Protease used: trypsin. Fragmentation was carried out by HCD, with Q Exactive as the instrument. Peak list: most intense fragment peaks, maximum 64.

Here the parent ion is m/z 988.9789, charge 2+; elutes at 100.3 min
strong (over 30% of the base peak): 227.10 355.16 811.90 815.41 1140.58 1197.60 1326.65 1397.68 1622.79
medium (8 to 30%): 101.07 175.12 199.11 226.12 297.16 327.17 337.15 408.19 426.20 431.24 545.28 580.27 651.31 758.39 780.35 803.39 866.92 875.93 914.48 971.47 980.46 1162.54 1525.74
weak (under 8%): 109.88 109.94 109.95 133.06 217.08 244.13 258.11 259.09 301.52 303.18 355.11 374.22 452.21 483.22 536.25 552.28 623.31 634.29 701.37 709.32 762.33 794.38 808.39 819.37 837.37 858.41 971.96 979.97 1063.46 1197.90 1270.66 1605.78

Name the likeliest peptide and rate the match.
{"PEQPQAEGPEVGGGVNGAQR": "99%"}

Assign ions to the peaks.
355.16 -> b3, 1197.60 -> y13, 1622.79 -> y17, 811.90 -> y17 2+, 815.41 -> y9, 227.10 -> b2, 1140.58 -> y12, 1397.68 -> y15, 1326.65 -> y14, 780.35 -> b7, 866.92 -> y18-H2O 2+, 980.46 -> precursor-NH3 2+, 426.20 -> int(PQAE), 651.31 -> b6, 914.48 -> y10, 226.12 -> int(QP), 101.07 -> immonium Q, 297.16 -> int(PQA), 175.12 -> y1, 803.39 -> y17-NH3 2+, 337.15 -> b3-H2O, 199.11 -> a2, 580.27 -> b5, 545.28 -> y5, 431.24 -> y4, 1525.74 -> y16, 875.93 -> y18 2+, 758.39 -> y8, 327.17 -> a3, 1162.54 -> b11, 837.37 -> b8, 701.37 -> y7, 483.22 -> int(EQPQ), 1063.46 -> b10, 303.18 -> y2, 979.97 -> precursor-H2O 2+, 623.31 -> a6, 762.33 -> b7-H2O, 634.29 -> b6-NH3, 258.11 -> int(EQ), 374.22 -> y3, 552.28 -> a5, 819.37 -> b8-H2O, 452.21 -> b4

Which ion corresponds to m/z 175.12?
mz=175.12; ion=y1; description=the last residue (R), charge 1+